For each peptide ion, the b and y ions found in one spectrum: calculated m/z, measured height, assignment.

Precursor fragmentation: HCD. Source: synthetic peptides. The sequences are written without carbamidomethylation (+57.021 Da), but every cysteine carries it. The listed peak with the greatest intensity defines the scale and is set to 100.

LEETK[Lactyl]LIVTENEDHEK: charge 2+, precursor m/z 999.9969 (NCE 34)
147.113 48 (y1)
243.134 17 (b2)
276.155 16 (y2)
657.284 23 (y5)
771.327 34 (y6)
786.424 19 (b6)
1001.417 52 (y8)
1100.485 100 (y9)
1213.570 67 (y10)
1526.770 20 (y12)
1627.817 14 (y13)
1756.860 19 (y14)

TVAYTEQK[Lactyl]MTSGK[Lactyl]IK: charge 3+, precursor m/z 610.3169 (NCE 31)
147.113 38 (y1)
201.123 85 (b2)
259.171 1 (y4^2)
260.197 13 (y2)
272.160 35 (b3)
302.687 1 (y5^2)
353.211 6 (y6^2)
418.731 1 (y7^2)
435.224 11 (b4)
460.313 5 (y3)
497.248 7 (b8^2)
517.334 39 (y4)
518.789 7 (y8^2)
536.271 10 (b5)
582.818 2 (y9^2)
604.366 50 (y5)
613.292 4 (b10^2)
665.314 4 (b6)
697.863 2 (y11^2)
705.414 100 (y6)
785.377 1 (b13^2)
793.373 35 (b7)
814.914 2 (y13^2)
836.455 62 (y7)
993.489 9 (b8)
1036.571 25 (y8)
1124.529 1 (b9)
1164.629 5 (y9)
1293.672 4 (y10)
1312.609 1 (b11)
1369.630 1 (b12)
1394.720 2 (y11)

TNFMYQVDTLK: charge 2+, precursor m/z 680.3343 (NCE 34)
147.113 13 (y1)
216.098 100 (b2)
260.197 7 (y2)
361.245 20 (y3)
363.166 36 (b3)
433.735 1 (y7^2)
476.271 26 (y4)
494.207 1 (b4)
575.340 23 (y5)
703.398 19 (y6)
785.329 1 (b6)
866.462 68 (y7)
997.502 41 (y8)
1144.571 32 (y9)
1258.614 1 (y10)

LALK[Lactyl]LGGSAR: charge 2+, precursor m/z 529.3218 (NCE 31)
175.119 33 (y1)
185.128 49 (b2)
246.156 5 (y2)
298.213 10 (b3)
333.188 2 (y3)
380.719 10 (y7^2)
390.210 11 (y4)
437.261 19 (y8^2)
442.266 4 (b9^2)
447.231 93 (y5)
472.780 2 (y9^2)
498.329 11 (b4)
560.315 100 (y6)
611.413 1 (b5)
725.456 1 (b7)
760.431 43 (y7)
873.515 36 (y8)
944.552 8 (y9)